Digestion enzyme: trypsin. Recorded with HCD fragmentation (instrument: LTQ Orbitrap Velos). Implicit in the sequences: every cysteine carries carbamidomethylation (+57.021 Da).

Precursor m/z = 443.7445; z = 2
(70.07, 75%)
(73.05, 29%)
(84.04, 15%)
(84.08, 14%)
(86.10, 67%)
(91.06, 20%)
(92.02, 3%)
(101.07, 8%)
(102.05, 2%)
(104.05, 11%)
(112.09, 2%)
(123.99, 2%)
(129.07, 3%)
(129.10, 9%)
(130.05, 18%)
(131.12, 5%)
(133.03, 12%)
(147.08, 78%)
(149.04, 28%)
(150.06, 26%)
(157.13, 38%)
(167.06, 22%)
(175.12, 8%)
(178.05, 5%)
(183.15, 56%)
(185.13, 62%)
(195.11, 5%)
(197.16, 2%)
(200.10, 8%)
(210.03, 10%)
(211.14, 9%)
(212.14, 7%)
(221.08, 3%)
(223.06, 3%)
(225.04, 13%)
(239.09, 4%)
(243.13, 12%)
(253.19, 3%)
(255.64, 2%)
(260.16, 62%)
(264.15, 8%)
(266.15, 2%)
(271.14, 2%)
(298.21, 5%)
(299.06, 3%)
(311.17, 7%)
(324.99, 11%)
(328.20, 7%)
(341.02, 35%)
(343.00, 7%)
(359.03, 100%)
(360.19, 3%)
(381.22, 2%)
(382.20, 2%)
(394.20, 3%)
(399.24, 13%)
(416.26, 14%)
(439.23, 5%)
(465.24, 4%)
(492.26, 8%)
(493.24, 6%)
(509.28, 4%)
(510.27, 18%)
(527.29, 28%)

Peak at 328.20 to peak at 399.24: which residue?
Gap: 71.04 | Match: alanine (A) | Residue mass: 71.04

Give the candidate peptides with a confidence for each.
KAQAQPIM (confidence 95%)

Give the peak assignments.
70.07 is P immonium, 84.04 is Q-NH3 immonium, 84.08 is K-NH3 immonium, 86.10 is L/I immonium, 101.07 is Q immonium, 104.05 is M immonium, 150.06 is y1, 255.64 is b5-NH3^2+, 264.15 is b5^2+, 271.14 is int AQA, 311.17 is b3-NH3, 328.20 is b3, 360.19 is y3, 381.22 is b4-H2O, 399.24 is b4, 509.28 is b5-H2O, 510.27 is b5-NH3, 527.29 is b5

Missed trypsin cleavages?
The peptide has 1, after K1.

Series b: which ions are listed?
b3, b4 and b5.

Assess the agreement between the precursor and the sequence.
The m/z should be 443.7444 in theory, so the error is +0.3 ppm.

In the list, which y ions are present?
y1 and y3.